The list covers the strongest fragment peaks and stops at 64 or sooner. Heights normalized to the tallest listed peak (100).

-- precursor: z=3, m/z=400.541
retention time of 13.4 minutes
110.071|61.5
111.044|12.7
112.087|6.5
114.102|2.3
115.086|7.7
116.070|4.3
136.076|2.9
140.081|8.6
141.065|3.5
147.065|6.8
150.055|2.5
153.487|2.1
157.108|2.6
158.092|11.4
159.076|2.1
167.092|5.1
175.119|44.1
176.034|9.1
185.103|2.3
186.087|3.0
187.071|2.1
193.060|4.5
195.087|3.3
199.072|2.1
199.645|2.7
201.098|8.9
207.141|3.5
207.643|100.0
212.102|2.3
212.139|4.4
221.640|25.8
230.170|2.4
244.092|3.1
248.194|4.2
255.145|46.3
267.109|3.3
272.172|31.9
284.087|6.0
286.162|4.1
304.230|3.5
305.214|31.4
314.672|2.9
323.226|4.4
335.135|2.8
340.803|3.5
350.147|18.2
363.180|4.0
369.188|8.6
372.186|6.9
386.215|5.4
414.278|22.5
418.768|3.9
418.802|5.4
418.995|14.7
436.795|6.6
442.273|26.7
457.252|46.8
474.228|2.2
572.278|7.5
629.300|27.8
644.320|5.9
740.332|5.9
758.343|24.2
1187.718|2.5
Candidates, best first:
1. [TMTpro]-HEGDANPR [0.99]
Molecular formula: C43[13C]7H79N15[15N]2O17
Theoretical neutral mass: 1198.6015 Da
Share of listed intensity explained: 62%
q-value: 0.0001
Taxon: Mus musculus
Labelled peaks: 110.071: imm(H); 112.087: imm(R-NH3); 157.108: y1-H2O; 158.092: y1-NH3; 159.076: int EG-CO; 175.119: y1; 186.087: int AN; 187.071: int EG; 212.102: int NP; 221.640: b1(2+); 244.092: int GDA; 255.145: y2-NH3; 272.172: y2; 286.162: b2(2+); 305.214: cleaved tag; 314.672: b3(2+); 363.180: b4-H2O(2+); 369.188: y3-NH3; 372.186: b4(2+); 386.215: y3; 414.278: a1; 442.273: b1; 457.252: y4; 572.278: y5; 629.300: y6; 740.332: y7-H2O; 758.343: y7

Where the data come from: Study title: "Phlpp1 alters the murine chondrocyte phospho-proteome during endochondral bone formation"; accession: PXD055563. The origin of the sample is Mus musculus. Protease for the digest: trypsin. Spectra were acquired on Orbitrap Fusion Lumos.